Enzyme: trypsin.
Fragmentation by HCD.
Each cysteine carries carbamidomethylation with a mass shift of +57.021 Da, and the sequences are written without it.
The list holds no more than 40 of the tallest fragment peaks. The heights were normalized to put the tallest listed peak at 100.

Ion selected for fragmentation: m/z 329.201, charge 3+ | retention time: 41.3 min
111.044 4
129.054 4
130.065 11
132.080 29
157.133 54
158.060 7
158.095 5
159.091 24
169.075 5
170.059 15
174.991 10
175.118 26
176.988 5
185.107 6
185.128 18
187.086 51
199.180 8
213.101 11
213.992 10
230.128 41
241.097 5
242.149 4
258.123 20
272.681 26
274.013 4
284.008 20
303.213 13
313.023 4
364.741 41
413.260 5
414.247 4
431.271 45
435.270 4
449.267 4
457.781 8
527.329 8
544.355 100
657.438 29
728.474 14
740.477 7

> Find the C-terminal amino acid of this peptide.
It is arginine (R).

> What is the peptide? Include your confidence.
AWALLQKR
Match probability: 0.99

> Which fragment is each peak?
157.133: int. AL-CO, 159.091: imm. W, 175.118: y1, 185.128: int. AL, 230.128: a2, 242.149: int. LQ, 258.123: b2, 272.681: y4²⁺, 303.213: y2, 364.741: y6²⁺, 413.260: y3-H2O, 414.247: y3-NH3, 431.271: y3, 449.267: y7-NH3²⁺, 457.781: y7²⁺, 527.329: y4-NH3, 544.355: y4, 657.438: y5, 728.474: y6

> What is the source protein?
Bifunctional coenzyme A synthase (COASY, Q13057), residues 548 to 555.

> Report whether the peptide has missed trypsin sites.
1 missed: after K7.